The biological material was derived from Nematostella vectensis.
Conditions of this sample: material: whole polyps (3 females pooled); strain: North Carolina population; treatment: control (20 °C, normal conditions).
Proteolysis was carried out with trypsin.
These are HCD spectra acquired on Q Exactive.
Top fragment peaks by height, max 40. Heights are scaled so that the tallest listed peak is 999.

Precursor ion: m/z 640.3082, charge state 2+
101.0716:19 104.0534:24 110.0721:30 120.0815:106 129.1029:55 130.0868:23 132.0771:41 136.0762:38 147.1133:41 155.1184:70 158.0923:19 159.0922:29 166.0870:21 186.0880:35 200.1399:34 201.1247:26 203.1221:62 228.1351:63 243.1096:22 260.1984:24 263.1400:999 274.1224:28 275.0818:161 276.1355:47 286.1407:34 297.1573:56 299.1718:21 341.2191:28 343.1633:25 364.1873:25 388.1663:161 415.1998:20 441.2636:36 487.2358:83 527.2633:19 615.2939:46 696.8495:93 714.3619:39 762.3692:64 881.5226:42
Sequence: NC(+57.02)IVQVDSTPF, probability 99%
Formula: C55H86N14O19S; Calculated mass: 1278.5914 Da; Share of listed intensity explained: 67%; Bond coverage: 8 of 10; Protein match: 40S ribosomal protein S8 (NEMVEDRAFT_v1g195152, A7T0C1); Location: 99-109; Organism: Nematostella vectensis; Measured neutral mass: 1278.602 Da; Order not shown by the fragments: N1-C2, D7-S8
Peak labels: 101.0716 -> Imm-Q, 120.0815 -> Imm-F, 166.0870 -> y1, 200.1399 -> internal VQ-28, 228.1351 -> internal VQ, 263.1400 -> y2, 274.1224 -> internal C(+57.02)I, 275.0818 -> b2, 286.1407 -> internal STP, 341.2191 -> internal IVQ, 343.1633 -> internal QVD, 364.1873 -> y3, 388.1663 -> b3, 487.2358 -> b4, 615.2939 -> b5, 714.3619 -> b6